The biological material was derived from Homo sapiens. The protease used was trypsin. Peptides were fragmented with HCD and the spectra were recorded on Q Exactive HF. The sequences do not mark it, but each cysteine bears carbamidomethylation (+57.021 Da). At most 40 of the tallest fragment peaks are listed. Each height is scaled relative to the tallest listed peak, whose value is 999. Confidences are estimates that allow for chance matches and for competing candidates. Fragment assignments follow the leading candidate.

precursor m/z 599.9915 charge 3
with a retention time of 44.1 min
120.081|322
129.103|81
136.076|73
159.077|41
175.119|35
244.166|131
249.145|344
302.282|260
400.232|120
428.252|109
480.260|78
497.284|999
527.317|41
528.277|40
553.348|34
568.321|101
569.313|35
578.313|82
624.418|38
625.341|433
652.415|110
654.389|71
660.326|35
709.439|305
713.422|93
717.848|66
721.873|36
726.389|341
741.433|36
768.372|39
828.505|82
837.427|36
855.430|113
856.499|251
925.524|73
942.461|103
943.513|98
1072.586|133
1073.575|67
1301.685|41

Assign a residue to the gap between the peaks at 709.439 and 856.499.
The residue mass of phenylalanine (F) is 147.068, which matches the gap of 147.060.

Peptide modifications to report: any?
The answer is no.

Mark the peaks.
175.119 y1 | 400.232 y4 | 497.284 y5 | 249.145 y5++ | 568.321 y6 | 625.341 y7 | 726.389 y8 | 855.430 y9 | 942.461 y10 | 553.348 b5 | 652.415 b6 | 709.439 b7 | 856.499 b8 | 1072.586 b10 | 1301.685 b13 | 480.260 y5-NH3 | 837.427 y9-H2O | 120.081 b2-NH3++ | 925.524 b9-H2O | 528.277 b10-NH3++ | 578.313 b11-H2O++ | 624.418 a6 | 828.505 a8 | 159.077 internal TG

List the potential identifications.
VRLPSVGFSETGAPGPAR
Confidence: 99%

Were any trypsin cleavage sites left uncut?
1 missed: after R2.